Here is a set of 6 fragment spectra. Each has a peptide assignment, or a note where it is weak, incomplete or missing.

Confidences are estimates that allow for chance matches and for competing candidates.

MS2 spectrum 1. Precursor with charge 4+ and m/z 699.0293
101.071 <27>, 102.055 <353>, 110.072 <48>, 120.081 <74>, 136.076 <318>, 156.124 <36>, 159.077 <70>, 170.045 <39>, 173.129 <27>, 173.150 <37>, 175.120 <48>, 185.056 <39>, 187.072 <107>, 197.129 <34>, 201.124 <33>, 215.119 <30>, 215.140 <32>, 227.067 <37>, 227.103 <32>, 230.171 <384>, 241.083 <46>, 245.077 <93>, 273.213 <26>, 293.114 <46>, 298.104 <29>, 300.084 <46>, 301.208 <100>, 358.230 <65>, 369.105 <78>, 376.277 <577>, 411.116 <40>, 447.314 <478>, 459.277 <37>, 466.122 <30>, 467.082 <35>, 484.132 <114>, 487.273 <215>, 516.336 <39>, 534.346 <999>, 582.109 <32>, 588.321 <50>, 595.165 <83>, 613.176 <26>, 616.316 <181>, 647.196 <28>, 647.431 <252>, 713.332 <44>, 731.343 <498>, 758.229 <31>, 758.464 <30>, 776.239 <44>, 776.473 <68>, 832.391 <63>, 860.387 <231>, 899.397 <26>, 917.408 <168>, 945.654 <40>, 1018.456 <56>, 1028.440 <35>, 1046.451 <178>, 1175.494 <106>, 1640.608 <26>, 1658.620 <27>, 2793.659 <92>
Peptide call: (+229.16)-AGEEDEGEEDS(+79.97)DS(+79.97)DYEISAK(+229.16)
Confidence: medium
Other candidates: (+229.16)-AGEEDEGEEDS(+79.97)DSDY(+79.97)EISAK(+229.16) [very low]; (+229.16)-AGEEDEGEEDSDS(+79.97)DY(+79.97)EISAK(+229.16) [very low]
Interpreted peaks under the best match:
101.071 <27> = unassigned, 102.055 <353> = imm E, 110.072 <48> = unassigned, 120.081 <74> = unassigned, 136.076 <318> = imm Y, 156.124 <36> = unassigned, 159.077 <70> = internal SA, 170.045 <39> = unassigned, 173.129 <27> = internal IS-CO, 173.150 <37> = unassigned, 175.120 <48> = unassigned, 185.056 <39> = unassigned, 187.072 <107> = internal GE, 197.129 <34> = unassigned, 201.124 <33> = internal IS, 215.119 <30> = unassigned, 215.140 <32> = unassigned, 227.067 <37> = internal ED-H2O, 227.103 <32> = unassigned, 230.171 <384> = tag ion, 241.083 <46> = unassigned, 245.077 <93> = internal ED, 273.213 <26> = a1, 293.114 <46> = internal YE, 298.104 <29> = unassigned, 300.084 <46> = unassigned, 301.208 <100> = b1, 358.230 <65> = b2, 369.105 <78> = unassigned, 376.277 <577> = y1, 411.116 <40> = unassigned, 447.314 <478> = y2, 459.277 <37> = a3, 466.122 <30> = unassigned, 467.082 <35> = unassigned, 484.132 <114> = unassigned, 487.273 <215> = b3, 516.336 <39> = y3-H2O, 534.346 <999> = y3, 582.109 <32> = unassigned, 588.321 <50> = a4, 595.165 <83> = unassigned, 613.176 <26> = unassigned, 616.316 <181> = b4, 647.196 <28> = unassigned, 647.431 <252> = y4, 713.332 <44> = b5-H2O, 731.343 <498> = b5, 758.229 <31> = unassigned, 758.464 <30> = y5-H2O, 776.239 <44> = unassigned, 776.473 <68> = y5, 832.391 <63> = a6, 860.387 <231> = b6, 899.397 <26> = b7-H2O, 917.408 <168> = b7, 945.654 <40> = unassigned, 1018.456 <56> = a8, 1028.440 <35> = b8-H2O, 1046.451 <178> = b8, 1175.494 <106> = b9, 1640.608 <26> = unassigned, 1658.620 <27> = unassigned, 2793.659 <92> = unassigned

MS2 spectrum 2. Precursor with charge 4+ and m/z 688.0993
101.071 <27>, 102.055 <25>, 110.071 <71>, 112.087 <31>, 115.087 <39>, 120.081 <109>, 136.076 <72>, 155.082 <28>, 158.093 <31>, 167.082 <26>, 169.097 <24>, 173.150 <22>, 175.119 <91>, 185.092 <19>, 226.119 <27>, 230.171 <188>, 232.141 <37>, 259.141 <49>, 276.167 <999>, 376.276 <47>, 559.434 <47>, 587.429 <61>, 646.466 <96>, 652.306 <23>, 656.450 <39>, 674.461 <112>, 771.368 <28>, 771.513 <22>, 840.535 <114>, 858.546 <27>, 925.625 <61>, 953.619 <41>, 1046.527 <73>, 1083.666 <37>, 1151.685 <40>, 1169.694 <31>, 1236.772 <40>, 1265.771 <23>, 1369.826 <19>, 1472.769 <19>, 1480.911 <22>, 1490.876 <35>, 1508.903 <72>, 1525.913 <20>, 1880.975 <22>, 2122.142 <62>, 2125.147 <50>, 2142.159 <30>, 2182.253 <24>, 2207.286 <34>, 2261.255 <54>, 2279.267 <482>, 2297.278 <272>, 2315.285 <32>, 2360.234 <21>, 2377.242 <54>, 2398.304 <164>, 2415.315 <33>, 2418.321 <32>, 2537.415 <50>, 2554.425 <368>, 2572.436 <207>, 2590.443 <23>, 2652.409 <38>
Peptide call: (+229.16)-K(+229.16)SPSLES(+79.97)LS(+79.97)RPPSLGFGDTR
Confidence: low
Other candidates: (+229.16)-K(+229.16)SPS(+79.97)LESLS(+79.97)RPPSLGFGDTR [very low]; (+229.16)-K(+229.16)SPSLESLS(+79.97)RPPS(+79.97)LGFGDTR [very low]; (+229.16)-K(+229.16)SPSLES(+79.97)LSRPPS(+79.97)LGFGDTR [very low]
Interpreted peaks under the best match:
101.071 <27> = unassigned, 102.055 <25> = imm E, 110.071 <71> = unassigned, 112.087 <31> = imm R-NH3, 115.087 <39> = unassigned, 120.081 <109> = imm F, 136.076 <72> = unassigned, 155.082 <28> = unassigned, 158.093 <31> = y1-NH3, 167.082 <26> = internal SP-H2O, 169.097 <24> = unassigned, 173.150 <22> = unassigned, 175.119 <91> = y1, 185.092 <19> = internal SP, 226.119 <27> = unassigned, 230.171 <188> = tag ion, 232.141 <37> = unassigned, 259.141 <49> = y2-NH3, 276.167 <999> = y2, 376.276 <47> = unassigned, 559.434 <47> = a1, 587.429 <61> = b1, 646.466 <96> = a2, 652.306 <23> = y6, 656.450 <39> = b2-H2O, 674.461 <112> = b2, 771.368 <28> = unassigned, 771.513 <22> = b3, 840.535 <114> = b4-H2O, 858.546 <27> = b4, 925.625 <61> = unassigned, 953.619 <41> = b5-H2O, 1046.527 <73> = y10, 1083.666 <37> = unassigned, 1151.685 <40> = unassigned, 1169.694 <31> = b7-H3PO4, 1236.772 <40> = unassigned, 1265.771 <23> = unassigned, 1369.826 <19> = unassigned, 1472.769 <19> = unassigned, 1480.911 <22> = unassigned, 1490.876 <35> = unassigned, 1508.903 <72> = unassigned, 1525.913 <20> = unassigned, 1880.975 <22> = unassigned, 2122.142 <62> = unassigned, 2125.147 <50> = unassigned, 2142.159 <30> = unassigned, 2182.253 <24> = unassigned, 2207.286 <34> = unassigned, 2261.255 <54> = unassigned, 2279.267 <482> = unassigned, 2297.278 <272> = unassigned, 2315.285 <32> = unassigned, 2360.234 <21> = unassigned, 2377.242 <54> = unassigned, 2398.304 <164> = unassigned, 2415.315 <33> = unassigned, 2418.321 <32> = unassigned, 2537.415 <50> = unassigned, 2554.425 <368> = unassigned, 2572.436 <207> = unassigned, 2590.443 <23> = unassigned, 2652.409 <38> = unassigned

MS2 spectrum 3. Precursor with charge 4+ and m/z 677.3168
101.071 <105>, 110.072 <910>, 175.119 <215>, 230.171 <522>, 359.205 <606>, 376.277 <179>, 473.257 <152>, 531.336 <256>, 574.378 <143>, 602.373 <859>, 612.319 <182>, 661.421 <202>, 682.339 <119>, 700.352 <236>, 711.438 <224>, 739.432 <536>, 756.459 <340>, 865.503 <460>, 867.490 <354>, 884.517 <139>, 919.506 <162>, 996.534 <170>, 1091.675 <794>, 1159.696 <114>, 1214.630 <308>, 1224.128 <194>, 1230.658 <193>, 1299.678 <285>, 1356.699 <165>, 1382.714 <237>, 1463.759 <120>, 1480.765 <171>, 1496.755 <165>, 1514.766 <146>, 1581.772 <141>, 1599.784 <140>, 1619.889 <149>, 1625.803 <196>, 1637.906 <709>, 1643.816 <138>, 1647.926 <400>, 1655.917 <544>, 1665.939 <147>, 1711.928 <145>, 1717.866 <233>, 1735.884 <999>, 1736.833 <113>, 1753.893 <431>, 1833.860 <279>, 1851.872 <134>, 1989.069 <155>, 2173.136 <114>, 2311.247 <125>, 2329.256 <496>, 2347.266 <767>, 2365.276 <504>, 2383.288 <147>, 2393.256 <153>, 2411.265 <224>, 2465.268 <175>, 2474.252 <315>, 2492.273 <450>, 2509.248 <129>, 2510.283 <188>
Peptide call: (+229.16)-LTSAHQENTS(+79.97)LS(+79.97)EEEERK(+229.16)
Confidence: medium
Other candidates: (+229.16)-LTSAHQENT(+79.97)SLS(+79.97)EEEERK(+229.16) [very low]; (+229.16)-LTSAHQENT(+79.97)S(+79.97)LSEEEERK(+229.16) [very low]
Interpreted peaks under the best match:
101.071 <105> = imm Q, 110.072 <910> = imm H, 175.119 <215> = unassigned, 230.171 <522> = tag ion, 359.205 <606> = unassigned, 376.277 <179> = y1, 473.257 <152> = unassigned, 531.336 <256> = b3, 574.378 <143> = a4, 602.373 <859> = b4, 612.319 <182> = unassigned, 661.421 <202> = y3, 682.339 <119> = unassigned, 700.352 <236> = unassigned, 711.438 <224> = a5, 739.432 <536> = b5, 756.459 <340> = unassigned, 865.503 <460> = unassigned, 867.490 <354> = b6, 884.517 <139> = unassigned, 919.506 <162> = y5, 996.534 <170> = b7, 1091.675 <794> = unassigned, 1159.696 <114> = unassigned, 1214.630 <308> = unassigned, 1224.128 <194> = unassigned, 1230.658 <193> = y8-H3PO4, 1299.678 <285> = unassigned, 1356.699 <165> = unassigned, 1382.714 <237> = unassigned, 1463.759 <120> = unassigned, 1480.765 <171> = unassigned, 1496.755 <165> = unassigned, 1514.766 <146> = unassigned, 1581.772 <141> = unassigned, 1599.784 <140> = unassigned, 1619.889 <149> = unassigned, 1625.803 <196> = unassigned, 1637.906 <709> = unassigned, 1643.816 <138> = unassigned, 1647.926 <400> = unassigned, 1655.917 <544> = unassigned, 1665.939 <147> = unassigned, 1711.928 <145> = unassigned, 1717.866 <233> = unassigned, 1735.884 <999> = unassigned, 1736.833 <113> = unassigned, 1753.893 <431> = unassigned, 1833.860 <279> = unassigned, 1851.872 <134> = unassigned, 1989.069 <155> = unassigned, 2173.136 <114> = unassigned, 2311.247 <125> = unassigned, 2329.256 <496> = unassigned, 2347.266 <767> = unassigned, 2365.276 <504> = unassigned, 2383.288 <147> = unassigned, 2393.256 <153> = unassigned, 2411.265 <224> = unassigned, 2465.268 <175> = unassigned, 2474.252 <315> = unassigned, 2492.273 <450> = unassigned, 2509.248 <129> = unassigned, 2510.283 <188> = unassigned

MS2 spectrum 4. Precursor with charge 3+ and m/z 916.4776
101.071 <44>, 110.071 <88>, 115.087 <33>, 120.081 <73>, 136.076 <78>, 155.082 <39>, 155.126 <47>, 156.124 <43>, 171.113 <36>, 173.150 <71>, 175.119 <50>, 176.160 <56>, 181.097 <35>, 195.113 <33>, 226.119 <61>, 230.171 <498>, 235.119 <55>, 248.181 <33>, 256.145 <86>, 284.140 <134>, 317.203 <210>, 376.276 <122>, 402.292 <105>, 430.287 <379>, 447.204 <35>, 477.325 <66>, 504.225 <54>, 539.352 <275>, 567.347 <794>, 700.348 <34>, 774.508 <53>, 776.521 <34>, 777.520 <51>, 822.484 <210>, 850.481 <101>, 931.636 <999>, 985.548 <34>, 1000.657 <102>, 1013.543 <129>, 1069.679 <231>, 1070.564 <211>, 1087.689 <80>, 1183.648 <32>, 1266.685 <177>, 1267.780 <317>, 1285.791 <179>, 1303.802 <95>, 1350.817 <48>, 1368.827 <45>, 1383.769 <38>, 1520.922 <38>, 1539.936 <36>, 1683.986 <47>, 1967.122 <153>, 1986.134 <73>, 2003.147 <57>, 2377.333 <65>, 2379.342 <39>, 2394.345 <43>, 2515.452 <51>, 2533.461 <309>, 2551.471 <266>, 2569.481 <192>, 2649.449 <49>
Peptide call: (+229.16)-SLHPWYGIT(+79.97)PTSS(+79.97)PK(+229.16)TK(+229.16)
Confidence: high
Other candidates: none in contention
Calculated mass: 2746.4105 Da
Explained intensity: 64%
Order not fixed by the main ion series: P4-W5, P10-S13, P14-K15
Interpreted peaks:
101.071 <44> = unassigned, 110.071 <88> = imm H, 115.087 <33> = unassigned, 120.081 <73> = unassigned, 136.076 <78> = imm Y, 155.082 <39> = unassigned, 155.126 <47> = unassigned, 156.124 <43> = unassigned, 171.113 <36> = internal GI, 173.150 <71> = unassigned, 175.119 <50> = unassigned, 176.160 <56> = unassigned, 181.097 <35> = unassigned, 195.113 <33> = unassigned, 226.119 <61> = unassigned, 230.171 <498> = tag ion, 235.119 <55> = internal HP, 248.181 <33> = unassigned, 256.145 <86> = internal PW-CO, 284.140 <134> = internal PW, 317.203 <210> = b1, 376.276 <122> = y1, 402.292 <105> = a2, 430.287 <379> = b2, 447.204 <35> = internal PWY, 477.325 <66> = y2, 504.225 <54> = internal PWYG, 539.352 <275> = a3, 567.347 <794> = b3, 700.348 <34> = unassigned, 774.508 <53> = unassigned, 776.521 <34> = unassigned, 777.520 <51> = unassigned, 822.484 <210> = a5, 850.481 <101> = b5, 931.636 <999> = y4, 985.548 <34> = a6, 1000.657 <102> = y5-H3PO4, 1013.543 <129> = b6, 1069.679 <231> = unassigned, 1070.564 <211> = b7, 1087.689 <80> = y6-H3PO4, 1183.648 <32> = b8, 1266.685 <177> = b9-H3PO4, 1267.780 <317> = unassigned, 1285.791 <179> = y8-H3PO4, 1303.802 <95> = unassigned, 1350.817 <48> = unassigned, 1368.827 <45> = unassigned, 1383.769 <38> = y8, 1520.922 <38> = unassigned, 1539.936 <36> = unassigned, 1683.986 <47> = unassigned, 1967.122 <153> = unassigned, 1986.134 <73> = unassigned, 2003.147 <57> = unassigned, 2377.333 <65> = unassigned, 2379.342 <39> = unassigned, 2394.345 <43> = unassigned, 2515.452 <51> = unassigned, 2533.461 <309> = unassigned, 2551.471 <266> = unassigned, 2569.481 <192> = unassigned, 2649.449 <49> = unassigned

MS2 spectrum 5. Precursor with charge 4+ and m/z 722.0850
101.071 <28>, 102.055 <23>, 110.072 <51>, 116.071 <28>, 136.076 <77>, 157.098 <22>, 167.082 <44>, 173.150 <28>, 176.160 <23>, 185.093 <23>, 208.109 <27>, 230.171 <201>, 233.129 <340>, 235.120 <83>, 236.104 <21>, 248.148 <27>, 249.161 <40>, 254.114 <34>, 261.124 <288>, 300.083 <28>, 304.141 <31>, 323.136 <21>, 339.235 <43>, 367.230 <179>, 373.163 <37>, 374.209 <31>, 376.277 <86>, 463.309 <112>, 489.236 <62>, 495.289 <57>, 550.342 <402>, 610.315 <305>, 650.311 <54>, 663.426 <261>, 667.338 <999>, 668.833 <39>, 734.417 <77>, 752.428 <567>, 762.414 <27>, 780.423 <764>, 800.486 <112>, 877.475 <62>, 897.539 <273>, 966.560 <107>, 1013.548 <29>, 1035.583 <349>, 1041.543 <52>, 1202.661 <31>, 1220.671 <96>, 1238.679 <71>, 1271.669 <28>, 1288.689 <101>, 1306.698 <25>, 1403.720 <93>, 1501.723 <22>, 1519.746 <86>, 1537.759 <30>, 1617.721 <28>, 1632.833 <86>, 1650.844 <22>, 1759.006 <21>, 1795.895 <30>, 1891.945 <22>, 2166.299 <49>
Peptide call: (+229.16)-HQDGLPYIDDS(+79.97)PSSS(+79.97)PHLSSK(+229.16)
Confidence: low
Other candidates: (+229.16)-HQDGLPYIDDSPSS(+79.97)S(+79.97)PHLSSK(+229.16) [very low]; (+229.16)-HQDGLPY(+79.97)IDDSPSSS(+79.97)PHLSSK(+229.16) [very low]; (+229.16)-HQDGLPYIDDSPS(+79.97)SS(+79.97)PHLSSK(+229.16) [very low]
Interpreted peaks under the best match:
101.071 <28> = imm Q, 102.055 <23> = unassigned, 110.072 <51> = imm H, 116.071 <28> = unassigned, 136.076 <77> = imm Y, 157.098 <22> = internal PS-CO, 167.082 <44> = internal PS-H2O, 173.150 <28> = unassigned, 176.160 <23> = unassigned, 185.093 <23> = internal PS, 208.109 <27> = unassigned, 230.171 <201> = tag ion, 233.129 <340> = internal PY-CO, 235.120 <83> = internal PH, 236.104 <21> = unassigned, 248.148 <27> = b2++, 249.161 <40> = unassigned, 254.114 <34> = unassigned, 261.124 <288> = internal PY, 300.083 <28> = unassigned, 304.141 <31> = unassigned, 323.136 <21> = unassigned, 339.235 <43> = a1, 367.230 <179> = b1, 373.163 <37> = unassigned, 374.209 <31> = internal LPY, 376.277 <86> = y1, 463.309 <112> = y2, 489.236 <62> = internal PYID, 495.289 <57> = b2, 550.342 <402> = y3, 610.315 <305> = b3, 650.311 <54> = b4-NH3, 663.426 <261> = y4, 667.338 <999> = b4, 668.833 <39> = unassigned, 734.417 <77> = unassigned, 752.428 <567> = a5, 762.414 <27> = b5-H2O, 780.423 <764> = b5, 800.486 <112> = y5, 877.475 <62> = b6, 897.539 <273> = y6, 966.560 <107> = y7-H3PO4, 1013.548 <29> = unassigned, 1035.583 <349> = unassigned, 1041.543 <52> = unassigned, 1202.661 <31> = unassigned, 1220.671 <96> = unassigned, 1238.679 <71> = unassigned, 1271.669 <28> = unassigned, 1288.689 <101> = unassigned, 1306.698 <25> = unassigned, 1403.720 <93> = unassigned, 1501.723 <22> = unassigned, 1519.746 <86> = unassigned, 1537.759 <30> = unassigned, 1617.721 <28> = unassigned, 1632.833 <86> = unassigned, 1650.844 <22> = unassigned, 1759.006 <21> = unassigned, 1795.895 <30> = unassigned, 1891.945 <22> = unassigned, 2166.299 <49> = unassigned

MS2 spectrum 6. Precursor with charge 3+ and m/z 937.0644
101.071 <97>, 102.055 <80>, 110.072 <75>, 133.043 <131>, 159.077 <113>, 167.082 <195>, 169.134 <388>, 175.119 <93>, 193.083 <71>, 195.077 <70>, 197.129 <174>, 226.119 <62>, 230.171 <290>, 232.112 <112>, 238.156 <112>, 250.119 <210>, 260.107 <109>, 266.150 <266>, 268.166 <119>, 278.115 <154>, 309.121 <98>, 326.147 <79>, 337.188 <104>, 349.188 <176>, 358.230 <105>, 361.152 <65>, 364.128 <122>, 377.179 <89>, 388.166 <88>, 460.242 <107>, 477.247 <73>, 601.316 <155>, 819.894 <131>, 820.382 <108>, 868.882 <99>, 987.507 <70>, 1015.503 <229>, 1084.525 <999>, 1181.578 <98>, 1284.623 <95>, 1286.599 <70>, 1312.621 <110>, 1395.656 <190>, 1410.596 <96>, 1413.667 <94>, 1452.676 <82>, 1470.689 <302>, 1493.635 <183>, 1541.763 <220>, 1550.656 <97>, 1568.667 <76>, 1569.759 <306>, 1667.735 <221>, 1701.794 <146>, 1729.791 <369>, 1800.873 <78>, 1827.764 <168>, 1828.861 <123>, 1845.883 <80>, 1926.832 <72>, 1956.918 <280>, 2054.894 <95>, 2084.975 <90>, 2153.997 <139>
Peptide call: (+229.16)-QGADREES(+79.97)PMTGVC(+57.02)VQQS(+79.97)PVASS
Confidence: high
Other candidates: none in contention
Calculated mass: 2808.1700 Da
Explained intensity: 65%
Order not fixed by the main ion series: G2-D4, R5-E7, S8-M10, T11-G12, Q17-S18, P19-A21
Interpreted peaks:
101.071 <97> = imm Q, 102.055 <80> = imm E, 110.072 <75> = unassigned, 133.043 <131> = imm C(cam), 159.077 <113> = internal TG, 167.082 <195> = unassigned, 169.134 <388> = internal PV-CO, 175.119 <93> = unassigned, 193.083 <71> = y2, 195.077 <70> = unassigned, 197.129 <174> = internal PV, 226.119 <62> = unassigned, 230.171 <290> = tag ion, 232.112 <112> = internal VC(+57.02)-CO, 238.156 <112> = unassigned, 250.119 <210> = unassigned, 260.107 <109> = internal VC(+57.02), 266.150 <266> = unassigned, 268.166 <119> = internal PVA, 278.115 <154> = unassigned, 309.121 <98> = unassigned, 326.147 <79> = unassigned, 337.188 <104> = unassigned, 349.188 <176> = unassigned, 358.230 <105> = b1, 361.152 <65> = unassigned, 364.128 <122> = internal S(+79.97)PV, 377.179 <89> = unassigned, 388.166 <88> = internal C(+57.02)VQ, 460.242 <107> = y5, 477.247 <73> = unassigned, 601.316 <155> = b4, 819.894 <131> = unassigned, 820.382 <108> = unassigned, 868.882 <99> = unassigned, 987.507 <70> = a7, 1015.503 <229> = b7, 1084.525 <999> = b8-H3PO4, 1181.578 <98> = b9-H3PO4, 1284.623 <95> = unassigned, 1286.599 <70> = unassigned, 1312.621 <110> = b10-H3PO4, 1395.656 <190> = unassigned, 1410.596 <96> = b10, 1413.667 <94> = b11-H3PO4, 1452.676 <82> = unassigned, 1470.689 <302> = b12-H3PO4, 1493.635 <183> = b11-H2O, 1541.763 <220> = unassigned, 1550.656 <97> = b12-H2O, 1568.667 <76> = b12, 1569.759 <306> = b13-H3PO4, 1667.735 <221> = b13, 1701.794 <146> = unassigned, 1729.791 <369> = b14-H3PO4, 1800.873 <78> = unassigned, 1827.764 <168> = b14, 1828.861 <123> = b15-H3PO4, 1845.883 <80> = unassigned, 1926.832 <72> = b15, 1956.918 <280> = b16-H3PO4, 2054.894 <95> = b16, 2084.975 <90> = b17-H3PO4, 2153.997 <139> = unassigned

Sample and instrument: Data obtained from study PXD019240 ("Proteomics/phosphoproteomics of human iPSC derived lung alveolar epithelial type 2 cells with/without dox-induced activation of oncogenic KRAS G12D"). The sample is from Homo sapiens. Proteolysis was carried out with trypsin. Acquisition was done on Q Exactive HF-X. Where isotope peaks gave a fragment's charge, it was converted to its singly charged m/z.